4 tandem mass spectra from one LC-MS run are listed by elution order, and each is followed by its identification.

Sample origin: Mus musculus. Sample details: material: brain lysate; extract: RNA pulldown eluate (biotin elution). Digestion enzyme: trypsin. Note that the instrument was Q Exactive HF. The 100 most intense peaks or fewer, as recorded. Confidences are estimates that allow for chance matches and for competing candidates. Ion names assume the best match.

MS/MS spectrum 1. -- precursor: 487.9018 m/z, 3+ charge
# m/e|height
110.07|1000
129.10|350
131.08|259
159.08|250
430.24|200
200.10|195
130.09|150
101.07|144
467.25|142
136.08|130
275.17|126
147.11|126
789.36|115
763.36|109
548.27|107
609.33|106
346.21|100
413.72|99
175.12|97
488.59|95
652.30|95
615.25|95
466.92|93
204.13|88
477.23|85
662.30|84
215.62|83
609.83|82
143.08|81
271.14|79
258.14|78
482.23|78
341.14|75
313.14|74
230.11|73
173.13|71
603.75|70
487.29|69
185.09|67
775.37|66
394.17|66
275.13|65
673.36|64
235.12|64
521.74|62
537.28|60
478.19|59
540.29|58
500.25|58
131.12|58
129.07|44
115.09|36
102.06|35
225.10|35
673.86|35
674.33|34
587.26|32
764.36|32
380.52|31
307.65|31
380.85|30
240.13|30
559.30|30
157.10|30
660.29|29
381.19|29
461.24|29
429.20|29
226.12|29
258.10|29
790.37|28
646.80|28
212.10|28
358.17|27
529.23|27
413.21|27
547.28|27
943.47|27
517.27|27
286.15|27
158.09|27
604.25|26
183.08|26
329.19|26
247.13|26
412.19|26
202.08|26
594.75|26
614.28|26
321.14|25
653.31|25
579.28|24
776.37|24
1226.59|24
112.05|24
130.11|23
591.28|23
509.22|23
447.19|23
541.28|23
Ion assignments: 129.10 [y1-H2O+], 131.08 [a2+], 159.08 [b2+], 200.10 [internal AAG], 130.09 [y1-NH3+], 101.07 [immonium Q], 275.17 [y3+], 147.11 [y1+], 763.36 [y8+], 548.27 [y6+], 346.21 [y4+], 204.13 [y2+], 662.30 [y7+], 271.14 [internal AAQ], 258.14 [y3-NH3+], 482.23 [prec-NH3+++], 230.11 [b3+], 500.25 [b6+], 764.36 [y8+ M+1], 461.24 [y5+], 429.20 [b5+], 212.10 [b3-H2O+], 358.17 [b4+], 412.19 [b5-NH3+], 130.11 [y1-H2O+ M+1]
Call: SAAQAAAQTNSN[+0.9840]AAGK
Match confidence: highly likely, 95%

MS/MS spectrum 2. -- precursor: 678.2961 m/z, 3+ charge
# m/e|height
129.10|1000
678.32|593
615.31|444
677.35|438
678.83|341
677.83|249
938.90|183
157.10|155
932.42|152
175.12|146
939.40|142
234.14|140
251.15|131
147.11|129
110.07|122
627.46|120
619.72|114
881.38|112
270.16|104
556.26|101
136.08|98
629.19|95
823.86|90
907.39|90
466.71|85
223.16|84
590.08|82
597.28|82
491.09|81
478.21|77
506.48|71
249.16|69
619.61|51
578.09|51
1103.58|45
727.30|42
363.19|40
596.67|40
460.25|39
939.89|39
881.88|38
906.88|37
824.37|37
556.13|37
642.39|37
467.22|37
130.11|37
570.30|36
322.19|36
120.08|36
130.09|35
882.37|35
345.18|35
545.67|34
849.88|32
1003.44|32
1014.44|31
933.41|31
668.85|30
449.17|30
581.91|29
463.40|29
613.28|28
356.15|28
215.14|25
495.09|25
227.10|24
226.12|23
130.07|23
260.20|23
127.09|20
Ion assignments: 129.10 [a2+], 938.90 [y17++], 157.10 [b2+], 932.42 [y8+], 939.40 [y17++ M+1], 234.14 [y2+], 147.11 [y1+], 881.38 [y16++], 823.86 [y15++], 466.71 [y8++], 478.21 [y4+], 363.19 [y3+], 881.88 [y16++ M+1], 824.37 [y15++ M+1], 467.22 [y8++ M+1], 130.11 [a2+ M+1], 130.09 [y1-NH3+], 882.37 [y16++ M+2], 345.18 [y3-H2O+], 356.15 [internal PEE], 227.10 [internal PE]
Call: GVDN[+0.9840]GRAPDM[+15.9949]APEEVDESK
Match confidence: highly likely, 90%

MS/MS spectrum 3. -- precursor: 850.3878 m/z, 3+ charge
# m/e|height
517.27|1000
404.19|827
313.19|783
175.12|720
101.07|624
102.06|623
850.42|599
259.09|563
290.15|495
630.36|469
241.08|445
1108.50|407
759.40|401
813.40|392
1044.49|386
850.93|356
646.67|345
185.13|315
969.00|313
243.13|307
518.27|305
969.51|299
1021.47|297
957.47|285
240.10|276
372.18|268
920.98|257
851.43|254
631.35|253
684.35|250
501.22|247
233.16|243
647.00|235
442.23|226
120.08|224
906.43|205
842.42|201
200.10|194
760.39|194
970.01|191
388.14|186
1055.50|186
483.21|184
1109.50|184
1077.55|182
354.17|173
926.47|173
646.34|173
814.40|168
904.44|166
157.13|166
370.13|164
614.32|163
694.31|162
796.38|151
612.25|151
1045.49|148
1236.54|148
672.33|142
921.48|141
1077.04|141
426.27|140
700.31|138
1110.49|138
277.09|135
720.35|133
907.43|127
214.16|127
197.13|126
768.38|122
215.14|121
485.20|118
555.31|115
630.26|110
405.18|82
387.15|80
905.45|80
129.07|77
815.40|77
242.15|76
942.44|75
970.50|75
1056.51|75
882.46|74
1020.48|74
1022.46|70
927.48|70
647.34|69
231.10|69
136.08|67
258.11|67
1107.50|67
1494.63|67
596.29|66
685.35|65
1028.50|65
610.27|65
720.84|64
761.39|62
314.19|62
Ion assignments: 517.27 [y4+], 404.19 [y3+], 313.19 [b3+], 175.12 [y1+], 101.07 [immonium Q], 102.06 [immonium E], 290.15 [y2+], 630.36 [y5+], 1108.50 [y9+], 759.40 [y6+], 813.40 [b7+], 1044.49 [y9-CH4SO+], 185.13 [b2+], 518.27 [y4+ M+1], 1021.47 [y8+], 957.47 [y8-CH4SO+], 372.18 [internal LEE], 684.35 [b6+], 501.22 [internal LEEE], 442.23 [internal AQLE], 906.43 [y7+], 388.14 [internal EEE], 1109.50 [y9+ M+1], 354.17 [internal LEE-H2O], 926.47 [b8+], 814.40 [b7+ M+1], 157.13 [a2+], 370.13 [internal EEE-H2O], 796.38 [b7-NH3+], 1045.49 [y9-CH4SO+ M+1], 1236.54 [y10+], 426.27 [b4+], 907.43 [y7+ M+1], 555.31 [b5+], 387.15 [internal EEQ], 815.40 [b7+ M+2], 927.48 [b8+ M+1], 1494.63 [y12+], 685.35 [b6+ M+1], 610.27 [y10-NH3++], 314.19 [b3+ M+1]
Call: IAQLEEELEEEQSN[+0.9840]M[+15.9949]ELLNDR
Match confidence: highly likely, 90%

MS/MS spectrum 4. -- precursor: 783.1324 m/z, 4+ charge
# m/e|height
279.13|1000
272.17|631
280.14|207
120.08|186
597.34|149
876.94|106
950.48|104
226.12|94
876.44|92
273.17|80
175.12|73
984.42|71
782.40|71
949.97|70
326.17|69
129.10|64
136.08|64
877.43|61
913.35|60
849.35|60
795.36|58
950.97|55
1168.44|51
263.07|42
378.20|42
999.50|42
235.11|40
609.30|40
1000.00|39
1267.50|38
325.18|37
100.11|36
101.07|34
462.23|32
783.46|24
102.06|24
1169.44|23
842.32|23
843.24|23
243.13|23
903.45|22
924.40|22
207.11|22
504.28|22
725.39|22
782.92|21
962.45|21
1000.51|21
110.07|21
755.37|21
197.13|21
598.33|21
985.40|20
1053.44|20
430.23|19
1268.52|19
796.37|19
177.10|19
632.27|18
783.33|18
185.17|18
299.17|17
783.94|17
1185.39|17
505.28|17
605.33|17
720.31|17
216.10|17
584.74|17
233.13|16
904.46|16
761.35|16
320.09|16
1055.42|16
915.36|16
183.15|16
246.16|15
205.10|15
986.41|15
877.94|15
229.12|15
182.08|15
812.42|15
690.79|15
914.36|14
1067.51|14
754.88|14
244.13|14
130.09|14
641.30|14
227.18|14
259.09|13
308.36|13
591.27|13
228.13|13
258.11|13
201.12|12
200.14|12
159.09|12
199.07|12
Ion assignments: 272.17 [y2+], 120.08 [immonium F], 597.34 [y5+], 876.94 [b15++ M+1], 950.48 [b16++ M+1], 226.12 [b2-H2O+], 876.44 [b15++], 273.17 [y2+ M+1], 175.12 [y1+], 949.97 [b16++], 326.17 [internal PLD], 950.97 [b16++ M+2], 999.50 [b17++], 1000.00 [b17++ M+1], 325.18 [internal PVQ], 101.07 [immonium Q], 725.39 [y6+], 299.17 [y5++], 320.09 [internal M[+15.9949]DG], 812.42 [y7+], 1067.51 [y10-CH4SO+], 244.13 [b2+], 159.09 [immonium W]
Call: DKPVQIRPWNLSDSDFVM[+15.9949]DGSQPLDPR at M+1
Match confidence: highly likely, 90%